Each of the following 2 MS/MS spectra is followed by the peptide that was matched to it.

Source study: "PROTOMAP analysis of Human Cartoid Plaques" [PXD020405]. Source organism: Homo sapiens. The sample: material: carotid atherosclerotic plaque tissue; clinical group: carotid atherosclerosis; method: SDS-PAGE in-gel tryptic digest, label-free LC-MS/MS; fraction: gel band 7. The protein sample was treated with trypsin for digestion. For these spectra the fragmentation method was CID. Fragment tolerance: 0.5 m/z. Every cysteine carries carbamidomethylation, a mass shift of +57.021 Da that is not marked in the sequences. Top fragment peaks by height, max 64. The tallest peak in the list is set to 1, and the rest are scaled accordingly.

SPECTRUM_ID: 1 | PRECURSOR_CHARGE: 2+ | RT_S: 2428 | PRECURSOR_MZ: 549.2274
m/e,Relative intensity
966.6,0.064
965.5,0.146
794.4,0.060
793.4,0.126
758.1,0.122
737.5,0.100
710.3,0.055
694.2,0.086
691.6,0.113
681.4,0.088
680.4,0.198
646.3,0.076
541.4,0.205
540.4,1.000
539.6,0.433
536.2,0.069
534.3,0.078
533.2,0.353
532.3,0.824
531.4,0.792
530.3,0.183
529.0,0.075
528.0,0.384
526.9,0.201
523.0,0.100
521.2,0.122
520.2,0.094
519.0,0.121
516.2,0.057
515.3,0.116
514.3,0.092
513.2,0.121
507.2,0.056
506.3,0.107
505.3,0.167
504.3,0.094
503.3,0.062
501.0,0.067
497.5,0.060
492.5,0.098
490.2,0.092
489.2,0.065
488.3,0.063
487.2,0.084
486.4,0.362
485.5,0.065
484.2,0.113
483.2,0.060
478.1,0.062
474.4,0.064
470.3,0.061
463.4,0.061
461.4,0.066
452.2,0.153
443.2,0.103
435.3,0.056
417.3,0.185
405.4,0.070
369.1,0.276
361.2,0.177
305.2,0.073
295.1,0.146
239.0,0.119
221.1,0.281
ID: SSETQCTER
Match probability: 90%
Runners-up: n/a
Bonds covered: 0 of 8
Neutral mass: 1096.440 Da
Marked peaks: 515.3 b5-18, 540.4 parent-18^2

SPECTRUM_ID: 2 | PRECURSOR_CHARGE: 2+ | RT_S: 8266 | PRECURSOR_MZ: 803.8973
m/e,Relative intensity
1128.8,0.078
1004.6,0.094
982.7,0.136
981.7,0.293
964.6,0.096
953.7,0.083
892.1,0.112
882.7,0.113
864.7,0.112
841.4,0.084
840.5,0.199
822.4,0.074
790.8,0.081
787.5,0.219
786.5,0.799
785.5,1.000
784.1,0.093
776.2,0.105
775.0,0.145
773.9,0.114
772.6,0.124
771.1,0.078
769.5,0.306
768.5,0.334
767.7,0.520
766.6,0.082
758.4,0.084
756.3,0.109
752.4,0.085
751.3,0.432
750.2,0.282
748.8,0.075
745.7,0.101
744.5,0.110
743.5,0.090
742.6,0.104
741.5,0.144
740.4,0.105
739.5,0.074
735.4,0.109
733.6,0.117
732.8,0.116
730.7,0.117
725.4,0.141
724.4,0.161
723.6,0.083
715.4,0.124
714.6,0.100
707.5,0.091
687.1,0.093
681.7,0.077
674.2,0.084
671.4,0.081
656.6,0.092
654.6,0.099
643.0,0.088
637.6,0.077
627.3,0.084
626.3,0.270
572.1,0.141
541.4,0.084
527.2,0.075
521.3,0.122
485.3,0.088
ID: ILLSNILDVM(ox)DEES
Match probability: 90%
Runners-up: n/a
Bonds covered: 6 of 13
Neutral mass: 1605.780 Da
Marked peaks: 626.3 y5, 725.4 y6, 840.5 y7, 541.4 b5, 654.6 b6, 767.7 b7, 882.7 b8, 981.7 b9, 1128.8 b10, 822.4 y7-18, 637.6 b6-17, 864.7 b8-18, 627.3 y5 13C, 768.5 b7 13C, 841.4 y7 13C, 982.7 b9 13C